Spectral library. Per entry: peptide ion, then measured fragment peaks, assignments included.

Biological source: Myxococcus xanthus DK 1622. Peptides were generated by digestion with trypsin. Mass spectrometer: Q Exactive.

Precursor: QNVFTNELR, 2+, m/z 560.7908
242.1386 <1.00>
243.1702 <0.33>
779.4056 <0.11> y6
301.1868 <0.08>
632.3370 <0.07> y5
120.0811 <0.06> immonium F
86.0972 <0.06> immonium L/I
551.7872 <0.05> precursor-H2O 2+
175.1191 <0.05> y1
90.0556 <0.05>
288.2028 <0.05> y2
225.0983 <0.05> b2-H2O
373.0935 <0.05>
878.4706 <0.04> y7
136.0757 <0.04>
531.2865 <0.03> y4
243.1109 <0.03> b2
297.1561 <0.03>
84.0451 <0.03> immonium E-H2O
101.0715 <0.03> a1
272.1491 <0.03>
226.0821 <0.03> b2-NH3
183.1493 <0.02>
129.1024 <0.02>
198.0868 <0.02>
280.1294 <0.02>
911.4431 <0.02>
325.1497 <0.02> b3-NH3
324.1674 <0.02> b3-H2O
284.1860 <0.02>
173.1286 <0.02>
224.1283 <0.02>
356.1008 <0.02>
329.1007 <0.01>
162.0547 <0.01>
992.5107 <0.01> y8
84.0814 <0.01>
83.0612 <0.01>
201.1236 <0.01>
147.1125 <0.01>
154.1225 <0.01>
330.1204 <0.01>
543.2776 <0.01>
197.1036 <0.01>
342.1772 <0.01> b3
372.0956 <0.01>
181.0612 <0.01>
Reliability: near certain, 99%

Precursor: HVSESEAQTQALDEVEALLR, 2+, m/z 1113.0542
237.1348 <1.00> b2
209.1398 <0.99> a2
1988.9872 <0.65> y18
1357.7343 <0.32> y12
175.1191 <0.25> y1
1150.6250 <0.24>
1556.8154 <0.23> y14
1128.6274 <0.21> y10
829.4728 <0.21> y7
1557.8478 <0.20>
1772.8842 <0.19> y16
944.4993 <0.19> y8
740.3223 <0.19> b7
669.2832 <0.19> b6
1057.6016 <0.18> y9
1104.5376 <0.18> precursor-NH3 2+
453.2117 <0.17> b4
868.3848 <0.17> b8
1485.7881 <0.14> y13
472.3250 <0.14> y4
1256.6825 <0.14> y11
1493.7106 <0.12>
288.2027 <0.11> y2
352.1897 <0.11>
1097.4816 <0.11> b10
601.3645 <0.10> y5
1104.0533 <0.10> precursor-H2O 2+
1685.8622 <0.09> y15
1082.0896 <0.09>
1396.6425 <0.09> b13
1168.5323 <0.06> b11
263.1404 <0.06>
2088.0383 <0.05> y19
1205.6141 <0.05>
465.2809 <0.05>
1468.7617 <0.05> y13-NH3
1901.9299 <0.05> y17
1058.5873 <0.05>
1220.5774 <0.05>
651.2709 <0.05> b6-H2O
285.1552 <0.05>
1201.6580 <0.05>
1282.6207 <0.05>
1239.6562 <0.05> y11-NH3
401.2862 <0.04> y3
1350.6224 <0.04>
276.1450 <0.04>
1281.6057 <0.04> b12
700.4409 <0.04> y6
326.1707 <0.04>
1437.7190 <0.04>
869.3771 <0.04>
211.1432 <0.04>
310.2130 <0.04>
1525.7122 <0.04>
1201.1335 <0.04>
324.1664 <0.04> b3
945.4904 <0.04>
435.1965 <0.04> b4-H2O
1754.8356 <0.04>
1972.9604 <0.04>
1149.5612 <0.04>
932.4822 <0.04>
1219.5938 <0.04>
Reliability: near certain, 99%

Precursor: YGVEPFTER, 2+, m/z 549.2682
649.3305 <1.00> y5
136.0758 <0.88> immonium Y
86.0971 <0.58>
221.0922 <0.58> b2
187.1442 <0.37>
175.1191 <0.32> y1
778.3727 <0.29> y6
110.0717 <0.27>
934.4617 <0.23> y8
129.1025 <0.21> internal GV-CO
660.3469 <0.17>
235.1190 <0.16>
325.1687 <0.15> y5 2+
120.0810 <0.15> immonium F
320.1602 <0.15> b3
157.0973 <0.14> internal GV
201.1236 <0.12> internal VE-CO
747.3785 <0.12>
229.1183 <0.12> internal VE
215.1389 <0.12>
84.0816 <0.11>
225.0984 <0.11>
657.8157 <0.10>
819.4039 <0.10>
405.2093 <0.09> y3
193.0972 <0.09> a2
760.3648 <0.09> y6-H2O
877.4384 <0.08> y7
102.0554 <0.08> immonium E
244.1659 <0.08>
552.2789 <0.08> y4
104.0532 <0.07>
143.1178 <0.07>
264.1749 <0.06>
185.1648 <0.06>
217.0815 <0.06>
147.1127 <0.06>
101.0713 <0.06>
275.1389 <0.06>
632.3058 <0.06> y5-NH3
728.3789 <0.06>
608.2902 <0.05>
586.2974 <0.05>
433.7172 <0.05>
119.0493 <0.05>
84.0449 <0.05> immonium E-H2O
148.0760 <0.05>
312.1554 <0.04>
189.0864 <0.04>
727.3882 <0.04>
286.1396 <0.04> internal GVE
112.0872 <0.04> immonium R-NH3
292.1672 <0.04> a3
883.4116 <0.04>
147.0763 <0.04>
841.4636 <0.04>
304.1606 <0.04> y2
688.3609 <0.04>
217.1343 <0.04>
166.0613 <0.04>
479.2402 <0.04>
158.0924 <0.04> y1-NH3
197.1283 <0.04>
449.2035 <0.04> b4
Reliability: near certain, 99%

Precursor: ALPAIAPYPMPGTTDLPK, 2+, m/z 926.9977
353.2184 <1.00> b4
282.1813 <0.95> b3
1316.6543 <0.92> y12
169.0972 <0.86> internal PA
1056.5389 <0.56> y10
828.4467 <0.49> y8
424.2561 <0.43>
1387.6936 <0.28> y13
325.2230 <0.27> a4
466.3036 <0.21> b5
537.3389 <0.20> b6
400.2301 <0.18>
254.1860 <0.17> a3
141.1021 <0.17> internal PA-CO
311.1699 <0.15>
185.1285 <0.14> b2
240.1342 <0.14>
509.3471 <0.13> a6
1111.6107 <0.13>
175.1192 <0.12>
756.3985 <0.12>
685.3669 <0.12>
438.3088 <0.12> a5
244.1651 <0.12> y2
1073.5048 <0.11>
396.2608 <0.11>
261.1232 <0.10> internal PY
157.1329 <0.10> a2
199.1801 <0.09>
472.2061 <0.09> internal PGTTD
998.5283 <0.09>
233.1286 <0.09> internal PY-CO
136.0758 <0.09> immonium Y
186.1236 <0.09>
960.4058 <0.08>
129.1025 <0.08> y1-H2O
227.1757 <0.08>
813.3867 <0.08>
1219.5992 <0.07> y11
869.4846 <0.07>
201.1235 <0.07>
835.4298 <0.07>
1340.6123 <0.07>
700.2943 <0.06>
585.2876 <0.06> internal PGTTDL
499.2982 <0.06>
1144.5338 <0.05>
1501.7714 <0.05>
147.1130 <0.05> y1
922.4662 <0.05>
1298.6294 <0.05>
187.1084 <0.05>
256.1664 <0.05> internal AIA
243.1330 <0.05>
226.1546 <0.05> y2-H2O
211.1441 <0.04> internal LP
1140.5286 <0.04>
1498.7577 <0.04>
169.1340 <0.03>
961.4238 <0.03>
357.2502 <0.03> y3
567.2744 <0.03>
384.1884 <0.03>
226.1187 <0.03>
Reliability: near certain, 99%